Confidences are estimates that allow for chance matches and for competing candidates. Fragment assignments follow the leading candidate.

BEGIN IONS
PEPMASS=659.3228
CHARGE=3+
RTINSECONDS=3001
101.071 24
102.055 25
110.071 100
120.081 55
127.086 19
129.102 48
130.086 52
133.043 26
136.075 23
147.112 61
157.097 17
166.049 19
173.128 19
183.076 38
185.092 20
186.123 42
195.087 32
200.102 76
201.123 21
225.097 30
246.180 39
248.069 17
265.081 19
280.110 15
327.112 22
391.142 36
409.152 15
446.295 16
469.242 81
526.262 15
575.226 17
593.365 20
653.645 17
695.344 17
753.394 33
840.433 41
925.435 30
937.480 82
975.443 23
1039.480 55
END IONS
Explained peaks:
- y1 +K, 147.112
- y2 +V, 246.180
- y3²⁺ +V, 173.128
- y4 +T, 446.295
- y5 +F, 593.365
- y6 +C[+57.0215], 753.394
- y7 +S, 840.433
- y8 +P, 937.480
- y8²⁺, 469.242
- y9²⁺ +N, 526.262
- b2 +AQ, 200.102
- b7, 695.344
- b9 +TE, 925.435
- b10 +N, 1039.480
- y1-H2O, 129.102
- y1-NH3, 130.086
- b2-NH3, 183.076
- precursor-NH3³⁺, 653.645
- int. PS-CO, 157.097
- int. PS, 185.092
- int. HG, 195.087
- int. LS, 201.123
- int. SH, 225.097
- int. SC[+57.0215], 248.069
- int. C[+57.0215]FT-H2O, 391.142
- int. C[+57.0215]FT, 409.152
- imm Q, 101.071
- imm E, 102.055
- imm H, 110.071
- imm F, 120.081
- imm C(cam), 133.043
Potential peptides:
1. AQLSHGTTENPSC[+57.0215]FTVVK, probability 99%
Modifications: carbamidomethylation on C13
Precursor error: -0.2 ppm
Measured neutral mass: 1974.947 Da
Peptide ends: one end was not made by the enzyme
Order not fixed by the main ion series: A1-Q2, L3-T7, T8-E9

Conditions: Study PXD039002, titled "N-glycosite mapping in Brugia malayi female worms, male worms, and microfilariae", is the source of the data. The sample under study is from Brugia malayi. Recorded for this sample: material: microfilariae; time: microfilariae; treatment: PNGase F deglycosylation in 18O water; extract: total tryptic peptides (no enrichment). Proteins were proteolysed with trypsin. Instrument: Q Exactive, HCD.